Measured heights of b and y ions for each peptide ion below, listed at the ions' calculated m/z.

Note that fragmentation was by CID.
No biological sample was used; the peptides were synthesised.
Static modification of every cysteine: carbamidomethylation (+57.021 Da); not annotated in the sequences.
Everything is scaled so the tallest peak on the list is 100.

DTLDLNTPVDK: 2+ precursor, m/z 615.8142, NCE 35
217.082(8) (b2)
262.140(13) (y2)
280.158(1) (y5^2)
330.166(6) (b3)
337.179(1) (y6^2)
361.208(2) (y3)
445.193(31) (b4)
451.235(2) (y8^2)
458.261(100) (y4)
507.777(49) (y9^2)
558.277(49) (b5)
558.301(49) (y10^2)
559.309(62) (y5)
672.320(25) (b6)
673.352(91) (y6)
773.368(63) (b7)
786.436(52) (y7)
870.420(1) (b8)
901.463(86) (y8)
969.489(12) (b9)
1014.547(34) (y9)
1084.516(17) (b10)
1115.594(1) (y10)

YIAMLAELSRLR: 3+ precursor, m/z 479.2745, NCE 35
175.119(1) (y1)
222.656(1) (y3^2)
266.172(1) (y4^2)
277.155(7) (b2)
288.203(1) (y2)
322.714(1) (y5^2)
348.192(4) (b3)
387.235(1) (y6^2)
422.754(2) (y7^2)
444.304(1) (y3)
479.232(1) (b4)
479.296(1) (y8^2)
531.336(1) (y4)
544.816(3) (y9^2)
574.810(1) (b10^2)
580.334(100) (y10^2)
592.316(3) (b5)
631.352(1) (b11^2)
636.876(4) (y11^2)
644.420(1) (y5)
663.353(1) (b6)
773.463(1) (y6)
792.396(1) (b7)
844.500(1) (y7)
905.480(1) (b8)
957.584(1) (y8)
992.512(1) (b9)
1148.613(1) (b10)

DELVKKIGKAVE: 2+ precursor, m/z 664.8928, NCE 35
245.077(29) (b2)
247.129(3) (y2)
318.166(1) (y3)
357.213(1) (b6^2)
358.161(36) (b3)
372.734(1) (y7^2)
436.782(3) (y8^2)
442.266(1) (b8^2)
446.261(4) (y4)
457.229(11) (b4)
486.316(8) (y9^2)
503.282(15) (y5)
506.314(23) (b9^2)
541.832(11) (b10^2)
542.858(34) (y10^2)
585.324(1) (b5)
591.366(100) (b11^2)
607.379(25) (y11^2)
616.366(14) (y6)
713.419(8) (b6)
744.461(32) (y7)
826.503(14) (b7)
872.556(44) (y8)
883.525(5) (b8)
971.625(15) (y9)
1011.620(8) (b9)
1082.657(4) (b10)
1084.709(3) (y10)
1181.725(1) (b11)

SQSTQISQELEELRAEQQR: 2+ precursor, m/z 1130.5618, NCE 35
404.178(1) (b4)
431.236(48) (y3)
532.236(6) (b5)
560.279(14) (y4)
579.797(2) (y9^2)
631.316(63) (y5)
636.339(17) (y10^2)
645.320(8) (b6)
700.860(7) (y11^2)
732.352(3) (b7)
764.889(8) (y12^2)
787.417(5) (y6)
808.405(29) (y13^2)
860.411(4) (b8)
864.947(29) (y14^2)
900.501(100) (y7)
915.447(2) (b16^2)
928.977(16) (y15^2)
979.477(33) (b17^2)
979.500(33) (y16^2)
989.453(12) (b9)
1023.017(58) (y17^2)
1029.544(66) (y8)
1043.506(2) (b18^2)
1087.046(5) (y18^2)
1102.537(11) (b10)
1158.586(25) (y9)
1231.580(9) (b11)
1271.670(53) (y10)
1360.623(9) (b12)
1400.713(6) (y11)
1473.707(3) (b13)
1528.771(4) (y12)
1615.803(14) (y13)
1629.808(31) (b14)
1700.845(10) (b15)
1728.887(3) (y14)
1829.888(71) (b16)
1957.946(10) (b17)
1957.994(10) (y16)

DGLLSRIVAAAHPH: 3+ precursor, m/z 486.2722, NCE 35
156.077(3) (y1)
173.056(1) (b2)
195.598(1) (y3^2)
231.116(2) (y4^2)
253.130(10) (y2)
266.635(5) (y5^2)
286.140(15) (b3)
302.154(13) (y6^2)
321.682(13) (b6^2)
351.688(10) (y7^2)
378.224(19) (b7^2)
390.188(6) (y3)
399.224(8) (b4)
408.230(3) (y8^2)
427.758(31) (b8^2)
461.226(19) (y4)
463.277(17) (b9^2)
486.256(1) (b5)
486.280(1) (y9^2)
498.795(8) (b10^2)
529.796(64) (y10^2)
532.263(29) (y5)
534.314(5) (b11^2)
586.338(85) (y11^2)
603.300(100) (y6)
642.357(23) (b6)
642.880(23) (y12^2)
651.370(4) (b13^2)
671.391(5) (y13^2)
702.368(13) (y7)
755.441(29) (b7)
815.452(2) (y8)
854.509(8) (b8)
925.547(2) (b9)
996.584(1) (b10)
1058.585(1) (y10)
1067.621(1) (b11)

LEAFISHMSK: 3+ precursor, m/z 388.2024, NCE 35
147.113(1) (y1)
183.096(1) (y3^2)
234.145(1) (y2)
243.134(24) (b2)
251.626(1) (y4^2)
295.142(2) (y5^2)
314.171(2) (b3)
351.684(4) (y6^2)
365.185(2) (y3)
399.711(1) (b7^2)
425.218(11) (y7^2)
460.737(100) (y8^2)
461.239(52) (b4)
465.231(1) (b8^2)
502.244(2) (y4)
508.747(1) (b9^2)
525.258(22) (y9^2)
574.324(1) (b5)
589.276(7) (y5)
661.356(1) (b6)
702.360(6) (y6)
798.414(1) (b7)
849.429(1) (y7)
929.455(1) (b8)

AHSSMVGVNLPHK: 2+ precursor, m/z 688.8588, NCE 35
209.103(15) (b2)
284.172(3) (y2)
296.135(8) (b3)
307.142(1) (b6^2)
354.214(1) (y6^2)
381.224(26) (y3)
383.167(3) (b4)
385.187(1) (b8^2)
432.259(2) (y8^2)
442.208(1) (b9^2)
494.309(10) (y4)
514.208(15) (b5)
541.295(2) (y10^2)
547.277(2) (b11^2)
584.811(7) (y11^2)
608.352(23) (y5)
613.276(39) (b6)
615.806(16) (b12^2)
653.340(21) (y12^2)
670.298(100) (b7)
707.420(8) (y6)
764.441(63) (y7)
769.366(17) (b8)
863.510(42) (y8)
883.409(17) (b9)
994.550(13) (y9)
996.493(45) (b10)
1081.582(37) (y10)
1093.546(3) (b11)
1168.614(77) (y11)
1230.605(5) (b12)